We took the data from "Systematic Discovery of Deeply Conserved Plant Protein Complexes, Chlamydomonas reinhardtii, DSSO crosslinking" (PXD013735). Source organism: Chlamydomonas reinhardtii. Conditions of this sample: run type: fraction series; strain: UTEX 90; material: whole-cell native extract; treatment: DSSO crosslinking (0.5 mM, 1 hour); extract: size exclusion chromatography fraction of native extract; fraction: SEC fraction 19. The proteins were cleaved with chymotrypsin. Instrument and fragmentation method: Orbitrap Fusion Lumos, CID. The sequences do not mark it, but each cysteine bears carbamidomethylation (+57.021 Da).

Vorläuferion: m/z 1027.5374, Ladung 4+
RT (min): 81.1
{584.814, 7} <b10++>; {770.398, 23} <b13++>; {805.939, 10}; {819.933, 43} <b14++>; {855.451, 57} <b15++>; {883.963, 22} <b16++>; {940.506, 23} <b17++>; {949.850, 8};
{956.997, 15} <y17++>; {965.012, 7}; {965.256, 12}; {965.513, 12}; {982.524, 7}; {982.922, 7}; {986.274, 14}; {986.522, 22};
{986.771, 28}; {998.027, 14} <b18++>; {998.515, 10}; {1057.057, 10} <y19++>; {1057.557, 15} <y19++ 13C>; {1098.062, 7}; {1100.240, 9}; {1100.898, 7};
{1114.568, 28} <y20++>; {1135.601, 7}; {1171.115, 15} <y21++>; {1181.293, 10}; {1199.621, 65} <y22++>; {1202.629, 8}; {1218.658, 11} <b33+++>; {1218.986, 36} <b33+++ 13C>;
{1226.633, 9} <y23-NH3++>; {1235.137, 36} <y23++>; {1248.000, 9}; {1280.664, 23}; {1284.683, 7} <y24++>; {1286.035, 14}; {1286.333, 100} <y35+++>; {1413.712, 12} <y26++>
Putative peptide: LHPTLNQHNLIEEVAGIDTVPNEKKQHQITAAISNSF (0.90)
Formula: C180H288N52O58
Calculated monoisotopic mass: 4106.1185 Da
Precursor mass error: +0.5 ppm
Matched intensity: 70%
Backbone bonds with an ion: 11 of 36
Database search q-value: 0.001
Neutral mass: 4106.120 Da
Order not shown by the fragments: L1-H2, P3-L10, T19-V20, P21-I33, S34-F37